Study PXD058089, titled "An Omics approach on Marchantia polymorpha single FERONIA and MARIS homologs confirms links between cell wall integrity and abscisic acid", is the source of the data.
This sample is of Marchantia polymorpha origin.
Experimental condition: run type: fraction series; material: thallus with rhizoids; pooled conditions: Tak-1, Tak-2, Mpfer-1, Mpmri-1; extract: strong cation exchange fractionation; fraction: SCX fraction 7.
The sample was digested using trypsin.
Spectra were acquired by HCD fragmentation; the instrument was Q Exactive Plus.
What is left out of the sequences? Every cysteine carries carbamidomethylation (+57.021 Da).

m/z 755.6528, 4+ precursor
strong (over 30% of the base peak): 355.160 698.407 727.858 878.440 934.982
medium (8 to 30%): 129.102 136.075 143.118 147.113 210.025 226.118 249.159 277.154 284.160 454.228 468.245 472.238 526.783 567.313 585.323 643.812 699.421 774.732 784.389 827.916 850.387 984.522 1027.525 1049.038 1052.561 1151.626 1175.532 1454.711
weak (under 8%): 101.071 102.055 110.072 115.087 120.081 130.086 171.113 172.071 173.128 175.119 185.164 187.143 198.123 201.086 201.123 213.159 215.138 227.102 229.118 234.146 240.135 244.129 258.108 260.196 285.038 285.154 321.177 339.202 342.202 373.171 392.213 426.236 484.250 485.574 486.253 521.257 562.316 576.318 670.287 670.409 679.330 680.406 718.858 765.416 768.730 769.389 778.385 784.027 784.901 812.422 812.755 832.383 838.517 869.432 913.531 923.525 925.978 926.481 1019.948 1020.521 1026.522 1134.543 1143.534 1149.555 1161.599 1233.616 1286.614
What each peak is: 147.113 = y1, 234.146 = y2, 321.177 = y3, 392.213 = y4, 521.257 = y5, 778.385 = y7, 1020.521 = y9, 1149.555 = y10, 1286.614 = y11, 643.812 = y11²⁺, 679.330 = y12²⁺, 1454.711 = y13, 727.858 = y13²⁺, 485.574 = y13³⁺, 827.916 = y15²⁺, 878.440 = y16²⁺, 934.982 = y17²⁺, 984.522 = y18²⁺, 1049.038 = y19²⁺, 1161.599 = y21²⁺, 774.732 = y21³⁺, 812.422 = y22³⁺, 244.129 = b2, 373.171 = b3, 472.238 = b4, 585.323 = b5, 698.407 = b6, 923.525 = b8, 1052.561 = b9, 526.783 = b9²⁺, 1151.626 = b10, 576.318 = b10²⁺, 129.102 = y1-H2O, 130.086 = y1-NH3, 718.858 = y13-H2O²⁺, 869.432 = y16-H2O²⁺, 925.978 = y17-H2O²⁺, 226.118 = b2-H2O, 227.102 = b2-NH3, 355.160 = b3-H2O, 454.228 = b4-H2O, 567.313 = b5-H2O, 284.160 = b5-H2O²⁺, 670.409 = a6, 173.128 = int SI-CO, 185.164 = int VI-CO, 187.143 = int IT-CO, 201.086 = int EA, 201.123 = int SI, 213.159 = int VI, 215.138 = int IT, 229.118 = int EV, 258.108 = int QE, 339.202 = int LPQ, 342.202 = int EVI, 468.245 = int LPQE, 101.071 = imm(Q), 102.055 = imm(E), 110.072 = imm(H), 812.755 = y22³⁺ 13C, 926.481 = y17-H2O²⁺ 13C
Best candidate: DKEVILPQEVITSIPAHEEIKEEASSK (high)
Modified residues: none | Calculated monoisotopic mass: 3018.5761 Da | Share of listed intensity explained: 76% | Cleavages seen: 21 of 26 | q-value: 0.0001 | Protein's organism: Marchantia polymorpha | Measured neutral mass: 3018.582 Da | Order not shown by the fragments: D1-K2, P7-Q8, S13-I14, E19-I20, K21-E22